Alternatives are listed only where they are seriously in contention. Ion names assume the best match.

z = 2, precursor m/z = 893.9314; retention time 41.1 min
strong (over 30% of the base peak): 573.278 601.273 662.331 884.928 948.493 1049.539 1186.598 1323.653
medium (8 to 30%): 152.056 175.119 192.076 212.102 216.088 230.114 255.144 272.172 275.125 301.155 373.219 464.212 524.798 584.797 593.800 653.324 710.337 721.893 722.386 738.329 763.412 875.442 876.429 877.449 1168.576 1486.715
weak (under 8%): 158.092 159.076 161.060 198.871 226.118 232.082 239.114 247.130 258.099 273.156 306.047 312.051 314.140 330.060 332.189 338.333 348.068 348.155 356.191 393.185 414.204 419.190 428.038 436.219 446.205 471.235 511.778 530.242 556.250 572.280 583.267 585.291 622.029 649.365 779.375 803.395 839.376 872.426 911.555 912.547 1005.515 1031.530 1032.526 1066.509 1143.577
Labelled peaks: 175.119: y1; 272.172: y2; 373.219: y3; 649.365: y5; 763.412: y7; 877.449: y8; 948.493: y9; 1049.539: y10; 1186.598: y11; 593.800: y11++; 1323.653: y12; 662.331: y12++; 1486.715: y13; 779.375: y14++; 159.076: b2; 230.114: b3; 301.155: b4; 464.212: b5; 601.273: b6; 738.329: b7; 839.376: b8; 158.092: y1-NH3; 255.144: y2-NH3; 356.191: y3-NH3; 1031.530: y10-H2O; 1168.576: y11-H2O; 584.797: y11-H2O++; 585.291: y11-NH3++; 653.324: y12-H2O++; 212.102: b3-H2O; 446.205: b5-H2O; 583.267: b6-H2O; 273.156: a4; 436.219: a5; 573.278: a6; 710.337: a7; 884.928: precursor-H2O++; 239.114: HT internal; 247.130: HH-CO internal; 275.125: HH internal; 1032.526: y10-H2O iso1
Best match: ASAAYHHTANGGYLTPR
Conf.: confident
Close rivals: none found
Mass error: -3.6 ppm | Intensity explained: 78% | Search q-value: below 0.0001 | Source protein: Oxidoreductase, FAD-binding protein (SPO0642, Q5LVQ8) | Position in protein: 62-78 | Precursor neutral mass: 1785.848 Da

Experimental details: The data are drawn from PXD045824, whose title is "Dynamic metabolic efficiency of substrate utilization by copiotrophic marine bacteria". Species listed for the study: Alteromonas macleodii and Ruegeria pomeroyi DSS-3. Sample conditions: strain: DSS-3; material: cells; medium: glucose + acetate. The proteins underwent trypsin digestion. Instrument of acquisition: Orbitrap Fusion.